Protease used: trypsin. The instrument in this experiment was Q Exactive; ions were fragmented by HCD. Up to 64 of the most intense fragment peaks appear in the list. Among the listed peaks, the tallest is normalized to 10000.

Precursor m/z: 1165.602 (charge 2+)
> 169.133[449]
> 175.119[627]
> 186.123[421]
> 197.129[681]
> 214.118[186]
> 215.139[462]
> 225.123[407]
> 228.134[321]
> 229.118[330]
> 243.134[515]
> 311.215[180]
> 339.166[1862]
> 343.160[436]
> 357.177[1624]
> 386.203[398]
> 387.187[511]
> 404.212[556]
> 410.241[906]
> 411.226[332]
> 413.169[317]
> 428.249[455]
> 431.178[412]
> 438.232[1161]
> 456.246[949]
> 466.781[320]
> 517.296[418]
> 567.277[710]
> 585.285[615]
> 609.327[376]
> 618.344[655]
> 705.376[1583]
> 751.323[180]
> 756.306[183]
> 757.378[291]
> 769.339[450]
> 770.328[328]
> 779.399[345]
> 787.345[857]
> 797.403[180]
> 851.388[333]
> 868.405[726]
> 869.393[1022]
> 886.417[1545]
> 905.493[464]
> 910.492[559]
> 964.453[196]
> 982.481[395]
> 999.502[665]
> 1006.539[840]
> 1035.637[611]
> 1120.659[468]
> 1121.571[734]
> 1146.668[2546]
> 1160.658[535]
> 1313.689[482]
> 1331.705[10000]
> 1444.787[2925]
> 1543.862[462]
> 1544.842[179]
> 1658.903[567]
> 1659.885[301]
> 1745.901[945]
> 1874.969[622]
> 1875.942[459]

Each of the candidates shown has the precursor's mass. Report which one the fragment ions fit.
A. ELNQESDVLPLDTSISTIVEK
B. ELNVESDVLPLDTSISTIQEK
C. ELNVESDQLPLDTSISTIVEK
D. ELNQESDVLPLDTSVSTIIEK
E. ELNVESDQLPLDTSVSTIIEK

The answer is B, ELNVESDVLPLDTSISTIQEK.

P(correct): 99%
Peak assignments: 186.123 (internal NV-CO) | 214.118 (internal NV) | 215.139 (a2) | 225.123 (b2-H2O) | 228.134 (internal LN) | 229.118 (internal VE) | 243.134 (b2) | 339.166 (b3-H2O) | 343.160 (internal NVE) | 357.177 (b3) | 386.203 (y3-H2O) | 387.187 (y3-NH3) | 404.212 (y3) | 428.249 (a4) | 431.178 (internal VESD) | 438.232 (b4-H2O) | 456.246 (b4) | 517.296 (y4) | 567.277 (b5-H2O) | 585.285 (b5) | 609.327 (y11-NH3^2) | 618.344 (y5) | 705.376 (y6) | 769.339 (b7-H2O) | 770.328 (b7-NH3) | 787.345 (b7) | 868.405 (b8-H2O) | 869.393 (b8-NH3) | 886.417 (b8) | 905.493 (y8) | 982.481 (b9-NH3) | 999.502 (b9) | 1006.539 (y9) | 1121.571 (y10) | 1313.689 (y12-H2O) | 1331.705 (y12) | 1444.787 (y13) | 1543.862 (y14) | 1658.903 (y15) | 1745.901 (y16) | 1874.969 (y17)